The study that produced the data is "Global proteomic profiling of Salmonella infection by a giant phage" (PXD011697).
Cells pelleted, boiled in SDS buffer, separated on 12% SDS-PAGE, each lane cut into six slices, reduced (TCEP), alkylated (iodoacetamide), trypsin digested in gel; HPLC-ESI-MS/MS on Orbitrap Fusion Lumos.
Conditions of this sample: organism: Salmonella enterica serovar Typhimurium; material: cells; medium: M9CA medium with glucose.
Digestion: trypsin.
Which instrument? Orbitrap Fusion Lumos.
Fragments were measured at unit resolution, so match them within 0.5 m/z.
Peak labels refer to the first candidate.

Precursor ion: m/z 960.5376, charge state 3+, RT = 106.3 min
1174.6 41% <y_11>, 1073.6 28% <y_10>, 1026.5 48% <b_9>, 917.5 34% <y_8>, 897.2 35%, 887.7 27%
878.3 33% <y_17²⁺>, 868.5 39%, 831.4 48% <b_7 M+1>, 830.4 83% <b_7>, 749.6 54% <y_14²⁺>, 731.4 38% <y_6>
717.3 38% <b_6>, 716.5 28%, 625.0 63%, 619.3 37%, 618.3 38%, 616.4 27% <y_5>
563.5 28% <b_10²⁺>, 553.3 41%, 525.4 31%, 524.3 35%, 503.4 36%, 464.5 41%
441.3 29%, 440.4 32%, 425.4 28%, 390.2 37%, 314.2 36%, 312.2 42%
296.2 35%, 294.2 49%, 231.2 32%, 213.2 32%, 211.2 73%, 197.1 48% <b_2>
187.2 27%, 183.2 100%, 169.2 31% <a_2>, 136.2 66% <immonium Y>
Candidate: VPYELDIPVVSGLPIITGVGEDKVLEK
Estimated probability: 90%
Mods: none
Mass error: -1.2 ppm
Bond coverage: 11 of 26
Measured neutral mass: 2878.591 Da
Residues whose order the peaks leave open: V1-P2, Y3-D6, P8-V9, S11-L13, P14-I16, G18-V19, G20-E21, K23-K27